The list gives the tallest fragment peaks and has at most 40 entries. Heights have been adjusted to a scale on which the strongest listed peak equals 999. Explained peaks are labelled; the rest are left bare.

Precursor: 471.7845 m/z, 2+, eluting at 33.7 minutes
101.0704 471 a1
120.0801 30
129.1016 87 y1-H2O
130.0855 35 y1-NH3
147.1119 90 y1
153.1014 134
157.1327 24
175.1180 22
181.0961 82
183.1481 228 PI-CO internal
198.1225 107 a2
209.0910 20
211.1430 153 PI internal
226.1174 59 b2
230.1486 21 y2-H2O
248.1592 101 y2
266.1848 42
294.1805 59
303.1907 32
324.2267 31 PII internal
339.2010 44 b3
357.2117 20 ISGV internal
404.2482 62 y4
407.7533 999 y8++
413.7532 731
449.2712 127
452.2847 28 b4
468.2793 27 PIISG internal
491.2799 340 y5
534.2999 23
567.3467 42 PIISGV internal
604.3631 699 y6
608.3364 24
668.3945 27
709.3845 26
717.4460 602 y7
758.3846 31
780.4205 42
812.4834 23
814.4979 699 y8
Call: [+57.0215]-APIISGVTK - probable, 85%
Chemical formula: C42H75N11O13
Calculated mass: 941.5546 Da
Precursor mass error: -0.1 ppm
Explained intensity: 77%
From protein: Tubulin polymerization-promoting protein (TPPP, O94811)
Protein positions: 148-156
Taxon: Homo sapiens
Precursor neutral mass: 941.554 Da
Order taken from the database: G6-V7

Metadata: The sample was obtained from Homo sapiens. Proteins were proteolysed with trypsin. The peptide ions were fragmented by HCD; the mass spectrometer was Orbitrap Fusion Lumos.